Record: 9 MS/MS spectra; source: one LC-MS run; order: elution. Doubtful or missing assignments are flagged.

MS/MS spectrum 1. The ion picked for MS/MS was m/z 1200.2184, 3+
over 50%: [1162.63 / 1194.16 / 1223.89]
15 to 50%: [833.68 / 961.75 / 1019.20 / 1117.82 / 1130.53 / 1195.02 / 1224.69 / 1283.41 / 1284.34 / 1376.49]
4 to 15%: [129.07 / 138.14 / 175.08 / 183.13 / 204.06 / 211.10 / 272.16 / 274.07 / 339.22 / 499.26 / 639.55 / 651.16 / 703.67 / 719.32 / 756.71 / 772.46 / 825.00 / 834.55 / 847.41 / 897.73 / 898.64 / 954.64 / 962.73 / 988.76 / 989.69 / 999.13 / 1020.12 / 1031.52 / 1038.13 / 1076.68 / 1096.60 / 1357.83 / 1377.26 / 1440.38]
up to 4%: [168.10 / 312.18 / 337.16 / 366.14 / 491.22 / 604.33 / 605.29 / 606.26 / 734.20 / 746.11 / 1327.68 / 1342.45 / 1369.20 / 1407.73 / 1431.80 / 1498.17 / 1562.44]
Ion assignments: 175.08 (y1); 183.13 (a2); 211.10 (b2); 272.16 (y2); 312.18 (b3); 604.33 (b5); 639.55 (y10++); 651.16 (y5); 719.32 (b6); 833.68 (y13++); 847.41 (b7); 897.73 (y14++); 954.64 (y22-H2O+++); 961.75 (y15++); 999.13 (y23+++); 1019.20 (y16++); 1076.68 (y17++); 1096.60 (y25+++ or b17++); 1162.63 (y27+++ or y9-H2O); 1194.16 (precursor-H2O+++); 1283.41 (y20++ or b10); 1376.49 (y21++); 1440.38 (y22++); 1562.44 (y24++)
Peptide: IPTYEDQWSYYDDKQPYQPRPFENQHPR with an M+1 precursor - uncertain, 40% or IPTYEDQWSYYDDKQPYQ[+0.9840]PRPFENQHPR - outside chance, 20% or IPTYEDQWSYYDDKQ[+0.9840]PYQPRPFENQHPR - outside chance, 10%

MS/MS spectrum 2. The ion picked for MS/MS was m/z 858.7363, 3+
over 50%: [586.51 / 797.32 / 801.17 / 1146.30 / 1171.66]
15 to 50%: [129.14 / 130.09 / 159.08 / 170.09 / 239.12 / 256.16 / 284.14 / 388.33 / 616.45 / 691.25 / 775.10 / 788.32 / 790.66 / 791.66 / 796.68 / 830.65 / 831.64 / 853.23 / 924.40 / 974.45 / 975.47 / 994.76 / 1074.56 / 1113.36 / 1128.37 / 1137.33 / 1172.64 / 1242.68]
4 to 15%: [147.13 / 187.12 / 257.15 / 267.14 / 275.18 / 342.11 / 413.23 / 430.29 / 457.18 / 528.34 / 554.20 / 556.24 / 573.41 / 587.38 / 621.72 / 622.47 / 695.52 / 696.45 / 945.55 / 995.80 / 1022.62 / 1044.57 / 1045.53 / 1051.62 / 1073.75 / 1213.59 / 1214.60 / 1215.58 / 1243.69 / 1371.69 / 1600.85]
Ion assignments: 129.14 (y1-H2O); 130.09 (y1-NH3); 147.13 (y1); 159.08 (Imm-W); 256.16 (a2); 275.18 (y2); 284.14 (b2); 388.33 (y3); 573.41 (y15-H2O+++); 586.51 (y10++); 616.45 (y5); 621.72 (y11++); 796.68 (y21+++); 801.17 (y14++); 830.65 (y7); 945.55 (y8); 974.45 (b8); 1074.56 (y9); 1146.30 (y20++); 1171.66 (y10); 1172.64 (y10 iso1); 1242.68 (y11); 1243.69 (y11 iso1); 1371.69 (y12); 1600.85 (y14)
Peptide: WPPEDDVC[+31.9898]KTEAPEDVDLDLKK - probable, 85%
Bond coverage: 13 of 21
Protein's organism: Mus musculus

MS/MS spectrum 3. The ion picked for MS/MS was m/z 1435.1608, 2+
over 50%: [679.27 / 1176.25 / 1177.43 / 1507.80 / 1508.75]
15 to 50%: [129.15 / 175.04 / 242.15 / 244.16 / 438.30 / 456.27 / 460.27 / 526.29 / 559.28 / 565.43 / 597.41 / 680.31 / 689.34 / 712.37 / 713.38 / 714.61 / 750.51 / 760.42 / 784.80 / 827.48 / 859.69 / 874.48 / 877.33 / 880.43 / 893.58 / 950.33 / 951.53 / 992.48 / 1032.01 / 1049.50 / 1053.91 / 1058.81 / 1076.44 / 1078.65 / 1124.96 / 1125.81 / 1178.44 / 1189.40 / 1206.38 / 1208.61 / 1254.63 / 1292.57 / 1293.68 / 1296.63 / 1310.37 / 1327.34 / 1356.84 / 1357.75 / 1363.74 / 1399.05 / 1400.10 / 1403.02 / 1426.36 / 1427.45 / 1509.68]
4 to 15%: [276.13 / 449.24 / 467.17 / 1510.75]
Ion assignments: 129.15 (y1-H2O); 276.13 (y2); 460.27 (y4); 526.29 (b5); 597.41 (b6); 689.34 (y6); 712.37 (b7); 760.42 (y7); 992.48 (y9); 1293.68 (y12); 1399.05 (y25++)
Peptide: AVIKNADMSEEMQQDSVECATQALEK with an M+1 precursor - probable, 90%
Bond coverage: 10 of 25
Protein's organism: Mus musculus

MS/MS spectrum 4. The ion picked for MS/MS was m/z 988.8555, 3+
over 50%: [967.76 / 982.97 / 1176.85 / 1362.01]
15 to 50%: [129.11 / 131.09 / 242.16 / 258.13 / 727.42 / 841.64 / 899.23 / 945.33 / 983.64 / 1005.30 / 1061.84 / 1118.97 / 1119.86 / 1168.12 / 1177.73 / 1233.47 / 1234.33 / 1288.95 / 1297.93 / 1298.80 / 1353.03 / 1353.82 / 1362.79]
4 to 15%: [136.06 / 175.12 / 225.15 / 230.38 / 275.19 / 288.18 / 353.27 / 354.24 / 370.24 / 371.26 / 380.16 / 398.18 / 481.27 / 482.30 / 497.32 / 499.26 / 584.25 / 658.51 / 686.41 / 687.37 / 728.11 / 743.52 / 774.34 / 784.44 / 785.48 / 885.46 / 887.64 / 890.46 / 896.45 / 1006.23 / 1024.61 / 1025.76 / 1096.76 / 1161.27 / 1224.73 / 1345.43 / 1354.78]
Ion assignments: 129.11 (y1-H2O); 225.15 (b2-NH3); 242.16 (b2); 258.13 (y2-NH3); 275.19 (y2); 353.27 (b3-NH3); 370.24 (b3); 481.27 (b4-H2O); 499.26 (b4); 727.42 (b6 or y12++); 841.64 (y14++); 899.23 (y15++); 982.97 (precursor-H2O+++); 1005.30 (y17++); 1061.84 (y18++); 1118.97 (y19++); 1176.85 (y20++); 1233.47 (y21++); 1288.95 (y22-H2O++); 1297.93 (y22++); 1345.43 (b23++); 1362.01 (y23++)
Peptide: LQQELDDLLVDLDHQRQSVSNLEKK with an M+1 precursor - probable, 90% or LQQELDDLLVDLDHQRQSVSN[+0.9840]LEKK - outside chance, 5%
A deamidated peptide is hard to tell from a heavier isotope of the unmodified one.
Bond coverage: 10 of 24
Protein's organism: Mus musculus

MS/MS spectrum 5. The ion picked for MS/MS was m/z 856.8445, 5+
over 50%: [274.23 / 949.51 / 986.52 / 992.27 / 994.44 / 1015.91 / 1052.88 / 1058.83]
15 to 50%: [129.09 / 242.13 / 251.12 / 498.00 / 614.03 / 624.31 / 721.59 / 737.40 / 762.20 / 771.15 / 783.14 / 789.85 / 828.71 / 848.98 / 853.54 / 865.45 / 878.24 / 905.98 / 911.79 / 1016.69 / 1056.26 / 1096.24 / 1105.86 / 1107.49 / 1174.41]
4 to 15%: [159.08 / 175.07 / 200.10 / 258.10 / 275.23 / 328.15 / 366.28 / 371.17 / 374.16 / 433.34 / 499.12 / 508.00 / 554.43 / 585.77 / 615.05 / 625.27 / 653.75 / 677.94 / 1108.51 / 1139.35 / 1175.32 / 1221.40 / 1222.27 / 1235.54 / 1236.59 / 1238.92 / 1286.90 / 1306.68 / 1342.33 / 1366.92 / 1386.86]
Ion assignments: 175.07 (y1); 251.12 (b2); 274.23 (y2); 366.28 (b3); 371.17 (y3-H2O); 433.34 (b7++); 498.00 (b8++); 508.00 (y9++); 554.43 (b9++); 614.03 (y11++); 624.31 (b5); 625.27 (b5 iso1); 653.75 (b11++); 677.94 (y12++); 721.59 (y13++); 737.40 (b6); 771.15 (y14++); 783.14 (y21+++); 828.71 (y15++); 865.45 (b7); 878.24 (y16++); 911.79 (y24+++); 949.51 (y25+++); 992.27 (y18++); 994.44 (b8); 1015.91 (y27+++); 1056.26 (y19++); 1096.24 (y29+++); 1105.86 (y20++); 1107.49 (b9); 1108.51 (b9 iso1); 1139.35 (y30+++); 1174.41 (y21++); 1235.54 (b10); 1236.59 (b10 iso1); 1306.68 (b11); 1366.92 (y24++)
Peptide: LHDEEIQELQAQIQEQHVQIDVDVSKPDLTAALRDVR with an M+1 precursor - favoured, 70%

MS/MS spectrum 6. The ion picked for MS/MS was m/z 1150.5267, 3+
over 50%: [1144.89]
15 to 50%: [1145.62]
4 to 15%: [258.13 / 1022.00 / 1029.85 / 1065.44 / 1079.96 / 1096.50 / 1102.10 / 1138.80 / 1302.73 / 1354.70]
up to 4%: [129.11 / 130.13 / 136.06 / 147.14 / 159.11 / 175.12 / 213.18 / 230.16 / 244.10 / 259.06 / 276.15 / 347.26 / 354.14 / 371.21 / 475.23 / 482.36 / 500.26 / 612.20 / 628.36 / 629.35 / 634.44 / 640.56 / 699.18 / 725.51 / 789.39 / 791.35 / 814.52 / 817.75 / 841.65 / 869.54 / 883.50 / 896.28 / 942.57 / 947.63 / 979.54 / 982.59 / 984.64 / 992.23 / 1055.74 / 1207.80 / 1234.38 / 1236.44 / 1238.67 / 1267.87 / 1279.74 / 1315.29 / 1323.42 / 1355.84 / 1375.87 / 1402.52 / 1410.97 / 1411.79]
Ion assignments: 129.11 (y1-H2O); 147.14 (y1); 258.13 (b2); 347.26 (y3); 1055.74 (y17++); 1138.80 (y9); 1267.87 (y10); 1302.73 (y21++)
Peptide: QELEEICHDLEARVEEEEERCQYLQAEK with an M+1 precursor - secure, 98%
Bond coverage: 7 of 27
Protein's organism: Mus musculus

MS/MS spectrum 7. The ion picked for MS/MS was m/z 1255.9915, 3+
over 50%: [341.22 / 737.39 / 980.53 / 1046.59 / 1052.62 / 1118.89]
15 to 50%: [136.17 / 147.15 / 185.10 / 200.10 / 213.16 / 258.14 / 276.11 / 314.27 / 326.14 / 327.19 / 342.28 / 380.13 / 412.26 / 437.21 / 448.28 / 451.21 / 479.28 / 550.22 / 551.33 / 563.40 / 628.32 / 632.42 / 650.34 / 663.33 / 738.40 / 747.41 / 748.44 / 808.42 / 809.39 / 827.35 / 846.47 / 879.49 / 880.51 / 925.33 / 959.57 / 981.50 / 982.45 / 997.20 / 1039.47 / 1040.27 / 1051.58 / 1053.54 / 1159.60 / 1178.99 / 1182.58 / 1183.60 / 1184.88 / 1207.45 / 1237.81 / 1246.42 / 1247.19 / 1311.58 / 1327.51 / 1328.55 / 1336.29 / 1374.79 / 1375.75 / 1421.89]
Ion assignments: 185.10 (a2); 213.16 (b2); 341.22 (b3); 412.26 (b4); 448.28 (y4); 632.42 (y6); 737.39 (b7); 738.40 (b7 iso1); 747.41 (y7); 748.44 (y7 iso1); 808.42 (b8); 809.39 (b8 iso1); 846.47 (y8); 959.57 (y9); 980.53 (b10); 981.50 (b10 iso1); 1046.59 (y10); 1118.89 (y31+++); 1159.60 (y11); 1374.79 (y13); 1375.75 (y13 iso1); 1421.89 (y26++ or b14)
Peptide: LVQAPLDADGDNVLQEKEQITISQLSLVDLAGSER with an M+1 precursor - probable, 85%
Bond coverage: 14 of 34
Protein's organism: Mus musculus

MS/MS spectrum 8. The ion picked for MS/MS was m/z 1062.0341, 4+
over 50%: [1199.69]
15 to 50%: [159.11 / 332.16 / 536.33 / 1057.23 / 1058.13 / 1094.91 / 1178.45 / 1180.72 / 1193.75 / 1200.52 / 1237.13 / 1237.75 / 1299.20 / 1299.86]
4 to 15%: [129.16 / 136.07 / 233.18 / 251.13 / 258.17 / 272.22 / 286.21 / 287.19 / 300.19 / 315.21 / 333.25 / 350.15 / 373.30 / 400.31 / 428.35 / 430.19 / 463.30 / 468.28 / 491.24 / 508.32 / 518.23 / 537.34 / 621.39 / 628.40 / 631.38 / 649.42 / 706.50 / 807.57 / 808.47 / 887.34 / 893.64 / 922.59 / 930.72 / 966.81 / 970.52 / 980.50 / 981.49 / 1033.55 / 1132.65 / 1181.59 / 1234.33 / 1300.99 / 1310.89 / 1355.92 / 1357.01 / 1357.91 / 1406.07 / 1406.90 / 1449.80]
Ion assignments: 129.16 (y1-H2O); 136.07 (Imm-Y); 159.11 (Imm-W); 233.18 (b2-H2O); 251.13 (b2); 286.21 (y2-NH3); 332.16 (b3-H2O); 350.15 (b3); 508.32 (a4); 518.23 (b4-H2O); 536.33 (b4); 537.34 (b4 iso1); 621.39 (a5); 631.38 (b5-H2O); 649.42 (b5); 706.50 (b6); 893.64 (y8); 930.72 (y16++); 966.81 (y24+++); 980.50 (y9); 981.49 (y9 iso1); 1033.55 (y26+++); 1094.91 (y28+++); 1132.65 (y29+++); 1199.69 (y32+++); 1299.20 (y34+++)
Peptide: YSVWIGGSILASLSTFQQM[+15.9949]WISKQEYDESGPSIVHRK with an M+1 precursor - uncertain, 40% or YSVWIGGSILASLSTFQQM[+15.9949]WISKQEYDESGPSIVHR[+0.9840]K - outside chance, 15% or YSVWIGGSILASLSTFQQM[+15.9949]WISKQ[+0.9840]EYDESGPSIVHRK - outside chance, 15% or YSVWIGGSILASLSTFQQ[+0.9840]M[+15.9949]WISKQEYDESGPSIVHRK - outside chance, 10%

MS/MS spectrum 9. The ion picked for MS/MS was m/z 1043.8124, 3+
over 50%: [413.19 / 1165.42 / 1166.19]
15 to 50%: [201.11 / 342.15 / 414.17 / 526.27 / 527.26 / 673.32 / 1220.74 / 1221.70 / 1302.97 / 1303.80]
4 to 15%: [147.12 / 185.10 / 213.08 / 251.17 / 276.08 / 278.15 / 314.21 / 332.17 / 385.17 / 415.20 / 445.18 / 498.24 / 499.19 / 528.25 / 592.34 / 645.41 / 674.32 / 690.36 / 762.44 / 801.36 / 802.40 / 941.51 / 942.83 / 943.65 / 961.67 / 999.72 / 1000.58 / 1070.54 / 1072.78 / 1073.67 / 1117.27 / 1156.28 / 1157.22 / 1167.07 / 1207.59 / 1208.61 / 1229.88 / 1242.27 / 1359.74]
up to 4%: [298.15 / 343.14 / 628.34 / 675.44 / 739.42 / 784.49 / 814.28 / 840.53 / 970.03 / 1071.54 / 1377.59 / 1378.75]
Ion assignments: 147.12 (y1); 201.11 (b2); 278.15 (y2); 385.17 (a4); 413.19 (b4); 414.17 (b4 iso1); 498.24 (a5); 526.27 (b5); 527.26 (b5 iso1); 592.34 (y5); 673.32 (b6); 674.32 (b6 iso1); 801.36 (b7); 999.72 (y18++); 1156.28 (y21-H2O++); 1165.42 (y21++); 1302.97 (y23++)
Peptide: CPET[-18.0106]LFQPSFIGM[+15.9949]ESAGIHETTYNSIMK - outside chance, 15% or CPETLFQPS[-18.0106]FIGMESAGIHETTYNSIM[+15.9949]K - outside chance, 10%
The site of the modification is ambiguous.

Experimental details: The sample material stems from Mus musculus. The protease here was trypsin. Instrument = Orbitrap Fusion; fragmentation = HCD. The fragment scans are low resolution (about ±0.5 m/z).